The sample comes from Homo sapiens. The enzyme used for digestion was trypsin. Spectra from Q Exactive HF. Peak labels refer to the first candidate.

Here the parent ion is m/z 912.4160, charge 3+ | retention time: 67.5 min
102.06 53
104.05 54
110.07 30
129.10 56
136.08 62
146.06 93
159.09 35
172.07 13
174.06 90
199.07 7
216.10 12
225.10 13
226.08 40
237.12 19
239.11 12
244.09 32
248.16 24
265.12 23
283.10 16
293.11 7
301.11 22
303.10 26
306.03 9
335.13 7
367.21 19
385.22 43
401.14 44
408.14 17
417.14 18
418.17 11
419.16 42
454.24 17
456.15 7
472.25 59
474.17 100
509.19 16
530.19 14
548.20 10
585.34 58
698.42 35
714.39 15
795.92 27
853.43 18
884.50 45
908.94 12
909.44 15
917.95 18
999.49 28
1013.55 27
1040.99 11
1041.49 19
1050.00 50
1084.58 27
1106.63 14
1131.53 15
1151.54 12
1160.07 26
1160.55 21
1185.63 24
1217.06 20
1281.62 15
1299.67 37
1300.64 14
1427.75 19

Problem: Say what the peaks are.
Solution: {"248.16": "y2 +TK", "385.22": "y3 +H", "472.25": "y4 +S", "585.34": "y5 +L", "698.42": "y6 +L", "884.50": "y7 +W", "1013.55": "y8 +E", "1084.58": "y9 +A", "1185.63": "y10 +T", "1299.67": "y11 +N", "714.39": "y12(2+) +K", "795.92": "y13(2+) +Y", "853.43": "y14(2+) +D", "917.95": "y15(2+) +E", "999.49": "y16(2+) +Y", "1050.00": "y17(2+) +T", "1217.06": "y20(2+) +NGY", "174.06": "b1 +(ac)-M", "303.10": "b2 +E", "417.14": "b3 +N", "474.17": "b4 +G", "129.10": "y1-H2O", "367.21": "y3-H2O", "454.24": "y4-H2O", "908.94": "y15-H2O(2+)", "909.44": "y15-NH3(2+)", "1041.49": "y17-NH3(2+)", "1151.54": "y19-NH3(2+)", "456.15": "b4-H2O", "146.06": "a1", "172.07": "NG internal", "216.10": "NT internal", "225.10": "SH internal", "226.08": "EN-H2O internal", "237.12": "YT-CO internal", "239.11": "HT internal", "244.09": "EN internal", "265.12": "YT internal", "283.10": "ENG-H2O internal", "293.11": "YE internal", "301.11": "ENG internal", "335.13": "NGY internal", "408.14": "YED internal", "509.19": "TYED internal", "102.06": "imm E", "104.05": "imm M", "110.07": "imm H", "136.08": "imm Y", "159.09": "imm W"}

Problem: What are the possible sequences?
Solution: (ac)-MENGYTYEDYKNTAEWLLSHTK (firm)

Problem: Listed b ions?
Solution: b1, b2, b3 and b4.

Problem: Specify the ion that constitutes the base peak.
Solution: Peak m/z 474.17 -> b4: the first 4 residues (MENG), charge 1+.

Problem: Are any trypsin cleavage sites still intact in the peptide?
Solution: 1 left uncut: after K11.

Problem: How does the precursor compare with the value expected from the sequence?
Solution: Using the theoretical m/z of 912.4146, one obtains an error of +1.5 ppm.